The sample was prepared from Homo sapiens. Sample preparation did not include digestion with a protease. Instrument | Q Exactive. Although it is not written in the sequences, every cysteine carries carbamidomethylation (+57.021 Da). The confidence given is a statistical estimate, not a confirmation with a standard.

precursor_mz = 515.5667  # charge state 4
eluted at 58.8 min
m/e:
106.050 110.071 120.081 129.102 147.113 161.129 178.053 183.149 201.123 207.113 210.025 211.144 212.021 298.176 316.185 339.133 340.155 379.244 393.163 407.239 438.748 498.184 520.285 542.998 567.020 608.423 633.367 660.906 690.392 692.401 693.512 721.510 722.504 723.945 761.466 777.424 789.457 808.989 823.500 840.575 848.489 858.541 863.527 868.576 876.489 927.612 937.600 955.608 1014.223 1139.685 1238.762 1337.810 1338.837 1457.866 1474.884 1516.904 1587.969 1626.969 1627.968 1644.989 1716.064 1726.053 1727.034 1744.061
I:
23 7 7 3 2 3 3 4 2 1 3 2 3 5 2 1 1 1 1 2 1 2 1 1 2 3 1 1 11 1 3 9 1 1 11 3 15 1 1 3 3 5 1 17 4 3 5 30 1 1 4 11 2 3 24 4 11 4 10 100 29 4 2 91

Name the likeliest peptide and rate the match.
KPRLLLFSPSVVHLGVPLS (99%)

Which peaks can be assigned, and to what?
1644.989 is b15 | 1744.061 is b16 | 955.608 is b8 | 1716.064 is a16 | 1474.884 is b13 | 106.050 is y1 | 868.576 is b7 | 1587.969 is b14 | 1627.968 is b15-NH3 | 721.510 is b6 | 120.081 is imm F | 110.071 is imm H | 937.600 is b8-H2O | 298.176 is y3-H2O | 183.149 is int. PL-CO | 1726.053 is b16-H2O | 1238.762 is b11 | 1626.969 is b15-H2O | 1457.866 is b13-NH3 | 840.575 is a7 | 693.512 is a6 | 927.612 is a8 | 608.423 is b5 | 1727.034 is b16-NH3 | 316.185 is y3 | 407.239 is int. VHLG | 211.144 is int. PL | 201.123 is y2-H2O | 520.285 is int. PSVVH | 863.527 is b16-H2O²⁺ | 633.367 is int. PSVVHL | 1139.685 is b10 | 660.906 is b12-NH3²⁺

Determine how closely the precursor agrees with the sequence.
The theoretical value, m/z 515.5661, yields a relative error of +1.1 ppm.